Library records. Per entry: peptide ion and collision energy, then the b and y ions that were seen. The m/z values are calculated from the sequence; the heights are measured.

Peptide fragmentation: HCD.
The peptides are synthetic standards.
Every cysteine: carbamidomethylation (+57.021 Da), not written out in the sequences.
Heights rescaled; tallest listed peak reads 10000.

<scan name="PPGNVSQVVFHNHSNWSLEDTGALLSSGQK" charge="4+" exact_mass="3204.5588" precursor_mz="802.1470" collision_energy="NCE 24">
<mz>419.225 506.257 600.957 619.341 629.968 667.662 710.677 732.425 749.019 776.705 782.701 801.709 803.462 807.892 825.388 860.484 863.082 900.932 944.448 961.531 1000.990 1065.511 1076.558 1123.025 1205.601 1237.578</mz>
<i>2106 4736 1053 5791 3157 1053 6313 4736 6313 1578 5791 10000 2632 1053 8945 5791 3157 1578 2106 2106 2106 2106 3157 2106 2632 1578</i>
<label>"y4" "y5" "b16^3+" "y6" "b17^3+" "b18^3+" "b19^3+" "y7" "b20^3+" "y21^3+" "b21^3+" "b22^3+" "y8" "b15^2+" "b23^3+" "y9" "b24^3+" "b16^2+" "b17^2+" "y10" "b18^2+" "b19^2+" "y11" "b20^2+" "y12" "b23^2+"</label>
</scan>

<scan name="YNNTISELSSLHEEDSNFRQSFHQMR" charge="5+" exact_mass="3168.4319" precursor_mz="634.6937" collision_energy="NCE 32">
<mz>175.119 278.114 286.142 306.159 392.156 434.218 479.898 493.204 561.255 571.277 649.955 675.828 687.650 716.661 719.344 745.671 746.342 776.857 783.366 805.377 822.363 826.380 841.379 855.391 893.086 905.900 933.436 974.429 1022.479 1030.971 1074.487 1109.511 1118.003 1119.009 1174.545 1239.067 1282.583</mz>
<i>1519 4177 506 380 633 1013 886 759 253 886 6328 506 1140 1646 3418 6328 5317 1013 5190 886 380 2279 2786 10000 1266 4558 506 4810 380 1140 1393 506 2279 1898 506 380 380</i>
<label>"y1" "b2" "y4^2+" "y2" "b3" "y3" "y11^3+" "b4" "y13^3+" "y4" "y15^3+" "y10^2+" "y16^3+" "y17^3+" "y11^2+" "y18^3+" "b19^3+" "y12^2+" "y19^3+" "y6" "b7" "y20^3+" "y13^2+" "y21^3+" "y22^3+" "y14^2+" "y7" "y15^2+" "b9" "y16^2+" "y17^2+" "b10" "y18^2+" "b19^2+" "y19^2+" "y20^2+" "y21^2+"</label>
</scan>

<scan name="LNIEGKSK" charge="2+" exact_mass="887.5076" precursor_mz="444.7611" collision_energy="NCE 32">
<mz>147.113 228.134 234.145 331.198 341.218 362.240 388.219 419.261 470.261 548.304 661.388 775.431</mz>
<i>3000 9902 2300 500 400 800 1200 5698 100 7798 10000 5601</i>
<label>"y1" "b2" "y2" "y6^2+" "b3" "y3" "y7^2+" "y4" "b4" "y5" "y6" "y7"</label>
</scan>

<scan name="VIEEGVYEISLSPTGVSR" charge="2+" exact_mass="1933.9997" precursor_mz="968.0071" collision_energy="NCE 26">
<mz>175.119 213.160 262.151 342.202 361.219 418.241 471.245 519.289 528.266 616.341 627.335 703.373 704.378 790.398 797.410 816.457 861.931 903.489 919.441 1016.573 1032.525 1119.557 1145.616 1232.641 1308.679 1319.673 1407.748 1464.769 1593.812 1722.854</mz>
<i>300 1500 1600 1100 200 500 900 200 2300 7100 3501 9302 2100 1600 300 3101 600 10000 2900 4500 2100 600 3799 300 6699 500 700 1200 400 300</i>
<label>"y1" "b2" "y2" "b3" "y3" "y4" "b4" "y5" "b5" "y6" "b6" "y7" "y13^2+" "b7" "y15^2+" "y8" "y16^2+" "y9" "b8" "y10" "b9" "b10" "y11" "b11" "y12" "b12" "y13" "y14" "y15" "y16"</label>
</scan>

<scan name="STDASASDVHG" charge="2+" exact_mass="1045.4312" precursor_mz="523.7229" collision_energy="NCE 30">
<mz>189.087 213.098 304.114 312.167 375.151 514.226 585.263 672.295 743.332 858.359</mz>
<i>5928 8149 5742 3889 1666 2222 4629 10000 4260 8706</i>
<label>"b2" "y2" "b3" "y3" "b4" "y5" "y6" "y7" "y8" "y9"</label>
</scan>

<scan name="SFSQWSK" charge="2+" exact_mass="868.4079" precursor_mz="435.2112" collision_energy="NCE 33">
<mz>147.113 234.145 235.108 420.224 548.283 635.315 782.383</mz>
<i>1282 2820 2307 5386 769 10000 513</i>
<label>"y1" "y2" "b2" "y3" "y4" "y5" "y6"</label>
</scan>

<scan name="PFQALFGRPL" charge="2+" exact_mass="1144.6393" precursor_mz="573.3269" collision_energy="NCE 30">
<mz>229.155 245.128 373.187 442.277 444.224 589.346 702.430 773.467 901.525 1048.594</mz>
<i>1500 5298 5898 5098 3899 6602 5298 9702 10000 4399</i>
<label>"y2" "b2" "b3" "y4" "b4" "y5" "y6" "y7" "y8" "y9"</label>
</scan>

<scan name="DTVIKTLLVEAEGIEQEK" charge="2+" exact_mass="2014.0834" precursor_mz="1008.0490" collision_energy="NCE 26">
<mz>147.113 217.082 276.155 316.150 404.214 429.234 533.257 557.329 646.341 658.377 685.382 703.362 771.461 793.935 806.446 832.405 850.477 884.545 900.012 903.442 934.996 950.536 983.614 1032.484 1112.656 1131.553 1183.693 1244.637 1312.736 1357.721 1369.757 1458.769 1482.841 1586.864 1611.884</mz>
<i>972 278 1389 7085 2361 6807 3889 1389 972 4028 139 5278 5137 5693 278 3057 4307 5835 972 6113 972 3611 6807 10000 3057 8613 1111 7363 1945 3193 555 6113 1250 1389 833</i>
<label>"y1" "b2" "y2" "b3" "y3" "b4" "y4" "b5" "y5" "b6" "b13^2+" "y6" "b7" "y14^2+" "b15^2+" "y7" "y15^2+" "b8" "y16^2+" "y8" "b17^2+" "y17^2+" "b9" "y9" "b10" "y10" "b11" "y11" "b12" "y12" "b13" "y13" "b14" "y14" "b15"</label>
</scan>

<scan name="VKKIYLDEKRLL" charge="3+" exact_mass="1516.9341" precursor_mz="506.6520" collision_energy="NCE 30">
<mz>132.102 228.171 329.716 387.229 401.287 430.766 443.771 525.303 529.382 581.845 637.385 645.893 658.425 709.940 773.452 860.524 886.536 1049.599 1162.683</mz>
<i>1000 900 2100 300 300 400 500 1300 600 2200 800 10000 500 3000 1600 800 500 1100 200</i>
<label>"y1" "b2" "y5^2+" "y6^2+" "y3" "b7^2+" "y7^2+" "y8^2+" "y4" "y9^2+" "b10^2+" "y10^2+" "y5" "y11^2+" "y6" "b7" "y7" "y8" "y9"</label>
</scan>

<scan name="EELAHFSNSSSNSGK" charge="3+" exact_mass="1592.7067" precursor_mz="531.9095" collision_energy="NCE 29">
<mz>147.113 204.134 246.624 259.092 290.140 291.166 333.656 372.177 405.209 443.214 492.241 508.228 576.257 579.273 580.273 611.776 666.305 668.318 732.839 780.348 814.373 867.380 1014.449 1015.448</mz>
<i>800 1400 200 1300 900 2500 300 200 2700 600 10000 1200 2900 7998 2100 3000 4700 4700 700 1600 200 1500 1600 700</i>
<label>"y1" "y2" "y5^2+" "b2" "y6^2+" "y3" "y7^2+" "b3" "y4" "b4" "y5" "b9^2+" "y11^2+" "y6" "b5" "y12^2+" "y7" "y13^2+" "y14^2+" "y8" "b7" "y9" "y10" "b9"</label>
</scan>